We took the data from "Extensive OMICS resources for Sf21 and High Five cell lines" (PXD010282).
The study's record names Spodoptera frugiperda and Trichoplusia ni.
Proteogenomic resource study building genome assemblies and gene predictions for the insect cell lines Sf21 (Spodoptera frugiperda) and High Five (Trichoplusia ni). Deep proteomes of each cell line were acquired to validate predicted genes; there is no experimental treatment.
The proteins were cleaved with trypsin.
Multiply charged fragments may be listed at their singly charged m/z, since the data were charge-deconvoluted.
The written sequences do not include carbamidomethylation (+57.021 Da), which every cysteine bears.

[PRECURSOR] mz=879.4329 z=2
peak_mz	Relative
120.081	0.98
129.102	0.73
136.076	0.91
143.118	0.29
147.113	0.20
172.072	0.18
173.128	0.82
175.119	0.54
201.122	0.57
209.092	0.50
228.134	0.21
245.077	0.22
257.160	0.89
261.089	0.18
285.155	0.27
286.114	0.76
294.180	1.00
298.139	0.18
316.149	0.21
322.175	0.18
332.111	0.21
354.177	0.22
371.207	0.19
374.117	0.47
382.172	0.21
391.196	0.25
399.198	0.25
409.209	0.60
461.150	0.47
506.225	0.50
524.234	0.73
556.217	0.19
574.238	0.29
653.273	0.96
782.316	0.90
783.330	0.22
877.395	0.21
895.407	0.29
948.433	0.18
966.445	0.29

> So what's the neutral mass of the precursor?
The value is 1756.851 Da, the product of (m/z − 1.00728) and 2.

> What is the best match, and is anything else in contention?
{"[Gln->pyro-Glu]-QPLSDEEIAYINGGGIV": "secure, 99%"}

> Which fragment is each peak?
136.08 [Y immonium], 172.07 [internal-NG], 173.13 [internal-LS-CO], 201.12 [internal-LS], 209.09 [b2], 228.13 [internal-IN], 245.08 [internal-DE], 285.16 [internal-ING], 286.11 [internal-NGGG], 294.18 [a3], 298.14 [internal-LSD-H2O], 316.15 [internal-LSD], 322.18 [b3], 332.11 [internal-SDE], 374.12 [internal-DEE], 391.20 [b4-H2O], 409.21 [b4], 461.15 [internal-SDEE], 506.23 [b5-H2O], 524.23 [b5], 653.27 [b6], 782.32 [b7], 877.40 [b8-H2O], 895.41 [b8], 948.43 [b9-H2O], 966.45 [b9]

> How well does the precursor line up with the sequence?
m/z (calc) = 879.4332; error = -0.4 ppm.

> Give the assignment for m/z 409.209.
The peak at m/z 409.209 is b4: the first 4 residues (QPLS), charge 1+.